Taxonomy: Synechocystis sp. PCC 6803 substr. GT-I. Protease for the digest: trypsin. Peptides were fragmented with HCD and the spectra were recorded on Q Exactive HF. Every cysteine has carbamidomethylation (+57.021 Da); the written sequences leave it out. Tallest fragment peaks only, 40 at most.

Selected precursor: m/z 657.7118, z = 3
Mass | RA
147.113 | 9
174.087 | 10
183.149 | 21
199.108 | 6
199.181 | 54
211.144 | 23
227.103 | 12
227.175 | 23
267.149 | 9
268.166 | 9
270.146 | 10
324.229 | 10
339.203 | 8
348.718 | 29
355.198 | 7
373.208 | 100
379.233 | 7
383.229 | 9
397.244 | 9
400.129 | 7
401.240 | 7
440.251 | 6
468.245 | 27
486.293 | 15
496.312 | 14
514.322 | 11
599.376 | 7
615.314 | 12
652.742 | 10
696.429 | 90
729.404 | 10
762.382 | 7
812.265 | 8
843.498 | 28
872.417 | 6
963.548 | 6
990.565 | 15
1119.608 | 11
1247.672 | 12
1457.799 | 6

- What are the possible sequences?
    IISTVPLGAEFFPLLPEK, probability 99%

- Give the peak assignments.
  y3 373.208
y6 696.429
a2 199.181
y6^2+ 348.718
y7 843.498
internal PLGAE 468.245
internal PL 211.144
b2 227.175
internal PL-CO 183.149
y4 486.293
y8 990.565
b5-H2O 496.312
internal PE 227.103
y11 1247.672
internal PLGAEF 615.314
y9 1119.608
b5 514.322
internal PLL 324.229
y13^2+ 729.404
y1 147.113
internal PLG 268.166
b4-H2O 397.244
internal PLGA 339.203
y5 599.376
y3-H2O 355.198
internal ISTV 401.240
y13 1457.799
b10-H2O 963.548
internal PE-CO 199.108

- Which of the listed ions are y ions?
  y1, y3, y4, y5, y6, y7, y8, y9, y11 and y13.

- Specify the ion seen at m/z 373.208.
  m/z 373.208 corresponds to y3, i.e. the last 3 residues (PEK), charge 1+.